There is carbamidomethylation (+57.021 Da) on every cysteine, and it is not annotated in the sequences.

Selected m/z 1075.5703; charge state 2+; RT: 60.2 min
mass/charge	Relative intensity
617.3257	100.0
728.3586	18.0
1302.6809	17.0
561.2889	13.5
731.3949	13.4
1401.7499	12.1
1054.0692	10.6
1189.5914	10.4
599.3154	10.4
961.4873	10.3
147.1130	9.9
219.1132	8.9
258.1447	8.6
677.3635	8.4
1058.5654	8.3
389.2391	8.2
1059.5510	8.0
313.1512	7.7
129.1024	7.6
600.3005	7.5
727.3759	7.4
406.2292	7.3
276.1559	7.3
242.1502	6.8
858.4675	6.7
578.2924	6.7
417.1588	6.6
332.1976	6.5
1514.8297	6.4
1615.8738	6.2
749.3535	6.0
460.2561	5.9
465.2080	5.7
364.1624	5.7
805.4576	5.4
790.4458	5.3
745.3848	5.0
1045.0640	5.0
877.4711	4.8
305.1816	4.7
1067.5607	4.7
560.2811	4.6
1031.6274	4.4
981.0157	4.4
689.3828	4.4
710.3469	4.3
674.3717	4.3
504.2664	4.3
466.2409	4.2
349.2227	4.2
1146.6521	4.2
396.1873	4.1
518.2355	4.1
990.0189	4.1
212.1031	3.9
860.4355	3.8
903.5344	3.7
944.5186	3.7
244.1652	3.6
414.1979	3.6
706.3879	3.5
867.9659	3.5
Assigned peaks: y1 (147.1130), y2 (276.1559), y3 (389.2391), y4 (504.2664), y5 (561.2889), y6 (674.3717), y7 (731.3949), y8 (860.4355), y9 (961.4873), y11 (1189.5914), y12 (1302.6809), y13 (1401.7499), y14 (1514.8297), y15 (1615.8738), y18²⁺ (990.0189), y1-H2O (129.1024), y2-H2O (258.1447), y16-H2O²⁺ (867.9659), y18-H2O²⁺ (981.0157), b4-NH3 (518.2355), b8-NH3 (944.5186), internal-PEH (364.1624), internal-PEHT (465.2080), internal-PEHTL (578.2924), internal-PEHTLV (677.3635)
Likeliest peptide: (+43.01)-KPEHTLVLLDTEGLGDIEK
Est. probability: 98%
Bonds covered: 15 of 18; Protein match: Guanylate-binding protein 2 (GBP2, P32456); Residues: 88-106; Protein's organism: Homo sapiens; Order not fixed by the main ion series: P2-H4, L9-D10

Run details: The sample was taken from Homo sapiens. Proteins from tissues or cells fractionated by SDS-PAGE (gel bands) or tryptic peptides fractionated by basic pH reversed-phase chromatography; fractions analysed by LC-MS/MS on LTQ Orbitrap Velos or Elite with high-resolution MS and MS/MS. The sample: clinical group: histologically normal; time: adult; material: CD4+ T cells; extract: basic reversed-phase peptide fractionation; method: basic reversed-phase fractionation, LTQ Orbitrap Elite; fraction: 07. The proteins had been digested by trypsin. Fragmentation was carried out by HCD.